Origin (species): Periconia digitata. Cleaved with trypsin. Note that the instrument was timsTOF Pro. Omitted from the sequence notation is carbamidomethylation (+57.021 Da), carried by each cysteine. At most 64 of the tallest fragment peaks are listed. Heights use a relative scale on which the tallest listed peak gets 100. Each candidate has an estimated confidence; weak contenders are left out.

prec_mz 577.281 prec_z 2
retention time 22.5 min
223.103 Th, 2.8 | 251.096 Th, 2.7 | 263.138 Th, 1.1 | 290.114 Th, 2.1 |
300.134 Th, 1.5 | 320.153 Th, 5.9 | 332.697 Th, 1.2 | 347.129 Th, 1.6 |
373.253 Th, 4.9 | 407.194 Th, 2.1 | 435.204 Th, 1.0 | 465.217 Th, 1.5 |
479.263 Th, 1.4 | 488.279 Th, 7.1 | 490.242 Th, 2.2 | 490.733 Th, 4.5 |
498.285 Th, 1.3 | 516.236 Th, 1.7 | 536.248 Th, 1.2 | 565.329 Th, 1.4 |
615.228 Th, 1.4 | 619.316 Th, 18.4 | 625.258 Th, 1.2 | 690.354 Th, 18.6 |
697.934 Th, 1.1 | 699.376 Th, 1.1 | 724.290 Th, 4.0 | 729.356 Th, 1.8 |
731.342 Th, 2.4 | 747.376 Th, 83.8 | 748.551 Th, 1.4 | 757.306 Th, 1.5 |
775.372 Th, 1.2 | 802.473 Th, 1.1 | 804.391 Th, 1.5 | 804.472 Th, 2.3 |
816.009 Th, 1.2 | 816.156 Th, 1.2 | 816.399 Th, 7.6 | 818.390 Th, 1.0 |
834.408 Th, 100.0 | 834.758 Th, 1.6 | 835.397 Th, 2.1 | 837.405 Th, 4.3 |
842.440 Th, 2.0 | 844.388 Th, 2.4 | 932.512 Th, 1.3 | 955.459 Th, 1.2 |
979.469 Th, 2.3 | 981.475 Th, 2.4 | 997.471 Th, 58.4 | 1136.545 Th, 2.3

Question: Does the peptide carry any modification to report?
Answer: Modifications to report: none.

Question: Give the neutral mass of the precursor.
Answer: It comes to 1152.547 Da, via (m/z − 1.00728) × 2.

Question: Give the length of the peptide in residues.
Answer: 11 residues.

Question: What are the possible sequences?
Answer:
- GVYSGAMDVVR [99%]

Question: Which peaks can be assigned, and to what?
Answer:
263.138	VY internal
373.253	y3+
407.194	b4+
488.279	y4+
619.316	y5+
690.354	y6+
747.376	y7+
816.399	y8-H2O+
834.408	y8+
997.471	y9+